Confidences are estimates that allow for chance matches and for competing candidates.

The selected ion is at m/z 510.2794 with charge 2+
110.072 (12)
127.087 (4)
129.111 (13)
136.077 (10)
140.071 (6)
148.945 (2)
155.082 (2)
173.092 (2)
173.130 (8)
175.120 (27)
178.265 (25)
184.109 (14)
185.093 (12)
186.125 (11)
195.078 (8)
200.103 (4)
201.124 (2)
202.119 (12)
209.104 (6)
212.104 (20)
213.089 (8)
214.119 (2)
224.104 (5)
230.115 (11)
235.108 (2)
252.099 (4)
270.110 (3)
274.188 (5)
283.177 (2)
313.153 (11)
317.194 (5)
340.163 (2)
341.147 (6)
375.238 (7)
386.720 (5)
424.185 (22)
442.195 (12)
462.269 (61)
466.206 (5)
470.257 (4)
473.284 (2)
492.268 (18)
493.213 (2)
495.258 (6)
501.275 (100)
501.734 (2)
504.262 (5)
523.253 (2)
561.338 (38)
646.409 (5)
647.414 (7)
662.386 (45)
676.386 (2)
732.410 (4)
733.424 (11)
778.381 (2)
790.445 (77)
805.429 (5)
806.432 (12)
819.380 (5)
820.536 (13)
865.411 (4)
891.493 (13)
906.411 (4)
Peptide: QTGATVSTVR
P(correct): 99%
PTMs: none
Chemical formula: C41H74N14O16
Monoisotopic mass: 1018.5407 Da
Share of listed intensity explained: 62%
Backbone bonds with an ion: 9 of 9
Protein match: Anthranilate synthase (trpE, Q2K5P4)
Position in protein: 550-559
Measured neutral mass: 1018.544 Da
Labelled peaks:
110.072 (12) [n/a]
127.087 (4) [n/a]
129.111 (13) [n/a]
136.077 (10) [n/a]
140.071 (6) [n/a]
148.945 (2) [n/a]
155.082 (2) [int AT-H2O]
173.092 (2) [int AT]
173.130 (8) [int TV-CO]
175.120 (27) [y1]
178.265 (25) [n/a]
184.109 (14) [n/a]
185.093 (12) [n/a]
186.125 (11) [n/a]
195.078 (8) [n/a]
200.103 (4) [n/a]
201.124 (2) [int TV]
202.119 (12) [a2]
209.104 (6) [n/a]
212.104 (20) [b2-H2O]
213.089 (8) [b2-NH3]
214.119 (2) [n/a]
224.104 (5) [n/a]
230.115 (11) [b2]
235.108 (2) [n/a]
252.099 (4) [n/a]
270.110 (3) [b3-NH3]
274.188 (5) [y2]
283.177 (2) [n/a]
313.153 (11) [n/a]
317.194 (5) [n/a]
340.163 (2) [b4-H2O]
341.147 (6) [b4-NH3]
375.238 (7) [y3]
386.720 (5) [y8-H2O++]
424.185 (22) [n/a]
442.195 (12) [b5-NH3]
462.269 (61) [y4]
466.206 (5) [n/a]
470.257 (4) [n/a]
473.284 (2) [n/a]
492.268 (18) [n/a]
493.213 (2) [n/a]
495.258 (6) [n/a]
501.275 (100) [p-H2O++]
501.734 (2) [n/a]
504.262 (5) [n/a]
523.253 (2) [n/a]
561.338 (38) [y5]
646.409 (5) [n/a]
647.414 (7) [n/a]
662.386 (45) [y6]
676.386 (2) [n/a]
732.410 (4) [n/a]
733.424 (11) [y7]
778.381 (2) [n/a]
790.445 (77) [y8]
805.429 (5) [n/a]
806.432 (12) [n/a]
819.380 (5) [n/a]
820.536 (13) [n/a]
865.411 (4) [n/a]
891.493 (13) [y9]
906.411 (4) [n/a]

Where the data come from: The sample was taken from Rhizobium etli CFN 42. Digestion of the proteins employed trypsin. MS2 spectra: HCD, acquired on LTQ.